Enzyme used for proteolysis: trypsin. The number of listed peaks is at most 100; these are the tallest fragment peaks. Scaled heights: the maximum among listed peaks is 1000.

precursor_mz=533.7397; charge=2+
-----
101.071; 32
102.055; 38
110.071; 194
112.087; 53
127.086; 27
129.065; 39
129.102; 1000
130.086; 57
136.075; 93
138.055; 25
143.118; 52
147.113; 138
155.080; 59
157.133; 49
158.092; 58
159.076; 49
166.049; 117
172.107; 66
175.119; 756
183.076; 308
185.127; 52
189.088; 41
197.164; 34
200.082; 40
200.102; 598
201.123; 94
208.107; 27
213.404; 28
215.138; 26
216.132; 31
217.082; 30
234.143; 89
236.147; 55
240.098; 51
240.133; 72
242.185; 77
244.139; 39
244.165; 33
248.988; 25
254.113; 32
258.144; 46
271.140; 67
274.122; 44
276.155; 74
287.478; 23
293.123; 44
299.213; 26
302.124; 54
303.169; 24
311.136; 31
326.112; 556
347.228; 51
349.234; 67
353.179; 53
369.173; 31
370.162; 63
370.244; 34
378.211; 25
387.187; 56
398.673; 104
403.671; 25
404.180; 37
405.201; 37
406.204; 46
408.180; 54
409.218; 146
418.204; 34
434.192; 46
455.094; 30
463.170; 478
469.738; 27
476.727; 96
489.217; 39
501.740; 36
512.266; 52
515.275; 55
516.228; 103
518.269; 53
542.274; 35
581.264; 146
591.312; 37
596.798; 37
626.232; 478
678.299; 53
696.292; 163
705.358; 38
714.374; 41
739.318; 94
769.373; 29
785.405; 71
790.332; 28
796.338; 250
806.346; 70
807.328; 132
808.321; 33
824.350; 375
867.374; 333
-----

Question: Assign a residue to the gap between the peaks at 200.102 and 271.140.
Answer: Between the peaks lies a gap of 71.038, matching alanine (A), for which the residue mass is 71.037.

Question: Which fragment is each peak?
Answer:
y1 +R	175.119
y2 +C(triox)	326.112
y3 +H	463.170
y4 +Y	626.232
y5 +L	739.318
y5(2+)	370.162
y6 +G	796.338
y6(2+)	398.673
y7 +A	867.374
y7(2+)	434.192
b2 +AQ	200.102
b3 +A	271.140
y1-NH3	158.092
b2-NH3	183.076
b3-NH3	254.113
b4-NH3	311.136
a2	172.107
internal-AG	129.065
Q immonium	101.071
H immonium	110.071
R-NH3 immonium	112.087
Y immonium	136.075

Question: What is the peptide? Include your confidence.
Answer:
1. AQAGLYHC(triox)R [probable, 90%]